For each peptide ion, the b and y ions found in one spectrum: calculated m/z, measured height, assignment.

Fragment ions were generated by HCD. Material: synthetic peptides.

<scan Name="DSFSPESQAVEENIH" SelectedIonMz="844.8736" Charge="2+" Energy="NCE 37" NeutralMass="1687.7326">
<mz_values>156.0768 203.0663 269.1608 350.1347 383.2037 437.1667 512.2463 626.7938 641.2889 740.3574 811.3945 939.4531 1026.4851 1155.5277 1252.5804</mz_values>
<intensity_values>999 160 170 100 150 70 150 40 250 140 160 30 120 50 70</intensity_values>
<ann>"y1" "b2" "y2" "b3" "y3" "b4" "y4" "y11(2+)" "y5" "y6" "y7" "y8" "y9" "y10" "y11"</ann>
</scan>

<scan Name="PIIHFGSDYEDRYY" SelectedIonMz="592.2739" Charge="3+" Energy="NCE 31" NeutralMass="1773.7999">
<mz_values>182.0812 211.1441 231.1472 304.6814 324.2282 333.1921 376.7081 434.2216 454.6929 461.2871 501.2456 515.7533 580.2745 608.3555 616.2725 637.7880 665.3770 715.8386 726.2968 745.3151 752.4090 782.8388 839.3808 867.4359 908.3785 1023.4054 1030.4993 1110.4375 1159.5419 1167.4589 1274.5688 1314.5273</mz_values>
<intensity_values>60 240 60 50 80 100 60 649 40 290 509 60 40 80 999 60 110 100 230 649 150 80 110 470 240 70 130 110 30 190 30 170</intensity_values>
<ann>"y1" "b2" "b4(2+)" "b5(2+)" "b3" "b6(2+)" "b7(2+)" "b8(2+)" "y6(2+)" "b4" "y3" "b9(2+)" "b10(2+)" "b5" "y4" "b11(2+)" "b6" "b12(2+)" "y11(2+)" "y5" "b7" "y12(2+)" "y13(2+)" "b8" "y6" "y7" "b9" "y8" "b10" "y9" "b11" "y10"</ann>
</scan>

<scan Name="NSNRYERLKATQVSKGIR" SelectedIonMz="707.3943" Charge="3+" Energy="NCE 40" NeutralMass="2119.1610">
<mz_values>175.1190 202.0822 288.2030 345.2245 460.7203 472.2263 473.3195 480.2853 544.3328 560.3515 581.3098 635.2896 659.4199 667.3522 678.9254 731.3815 743.4467 764.3322 780.9157 787.4785 824.4317 824.9783 888.5261 916.9899 959.5632 973.5320 1033.5173 1087.6582 1200.7423</mz_values>
<intensity_values>999 140 60 180 270 160 150 30 50 569 130 60 500 90 180 160 80 200 70 320 150 230 539 140 619 110 190 170 130</intensity_values>
<ann>"y1" "b2" "y2" "y3" "b7(2+)" "b4" "y4" "y9(2+)" "y10(2+)" "y5" "b9(2+)" "b5" "y6" "b11(2+)" "y12(2+)" "b12(2+)" "y13(2+)" "b6" "b13(2+)" "y7" "b14(2+)" "y14(2+)" "y8" "b16(2+)" "y9" "b17(2+)" "b8" "y10" "y11"</ann>
</scan>

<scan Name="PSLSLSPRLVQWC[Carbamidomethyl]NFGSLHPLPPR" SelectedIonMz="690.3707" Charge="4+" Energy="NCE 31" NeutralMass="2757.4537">
<mz_values>175.1190 185.0921 272.1717 290.1843 298.1761 358.7137 369.2245 385.2082 458.7718 482.3085 487.2825 560.8167 579.3613 589.8482 617.8382 697.8535 716.4202 725.3862 727.3738 754.3969 790.8932 792.0916 819.9247 821.1022 829.5043 858.7969 887.8076 893.4589 904.4567 916.5363 921.9696 965.4857 973.5578 1087.5757 1090.5571 1120.6262 1131.0917 1187.6337 1231.1497 1234.6691 1394.6997</mz_values>
<intensity_values>50 300 20 50 60 130 340 50 20 50 30 20 999 20 40 30 160 80 20 150 40 140 40 290 30 190 190 20 20 40 20 20 120 40 20 30 30 10 50 50 20</intensity_values>
<ann>"y1" "b2" "y2" "y5(2+)" "b3" "y6(2+)" "y3" "b4" "y8(2+)" "y4" "y9(2+)" "y10(2+)" "y5" "b11(2+)" "y11(2+)" "y12(2+)" "y6" "y18(3+)" "b19(3+)" "y19(3+)" "y13(2+)" "y20(3+)" "b14(2+)" "y21(3+)" "y7" "y22(3+)" "y23(3+)" "b15(2+)" "y15(2+)" "y8" "b16(2+)" "b17(2+)" "y9" "y18(2+)" "b19(2+)" "y10" "y19(2+)" "y20(2+)" "y21(2+)" "y11" "y12"</ann>
</scan>

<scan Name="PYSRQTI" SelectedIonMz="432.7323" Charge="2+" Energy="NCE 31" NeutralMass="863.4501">
<mz_values>132.1019 261.1234 316.6612 361.2082 367.1850 504.2565 517.3093 604.3413 632.3151 733.3628 767.4046</mz_values>
<intensity_values>40 50 40 10 60 30 30 689 20 30 999</intensity_values>
<ann>"y1" "b2" "b5(2+)" "y3" "b6(2+)" "b4" "y4" "y5" "b5" "b6" "y6"</ann>
</scan>

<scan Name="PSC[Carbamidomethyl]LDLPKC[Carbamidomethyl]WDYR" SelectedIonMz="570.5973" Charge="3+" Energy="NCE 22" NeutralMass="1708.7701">
<mz_values>185.0921 338.1823 512.7371 569.2791 573.2337 626.7926 683.3347 686.3178 686.8049 763.3500 799.3192 806.8660</mz_values>
<intensity_values>118 999 118 411 235 59 59 118 764 235 59 353</intensity_values>
<ann>"b2" "y2" "y7(2+)" "y8(2+)" "b5" "y9(2+)" "y10(2+)" "b6" "b11(2+)" "y11(2+)" "y5" "y12(2+)"</ann>
</scan>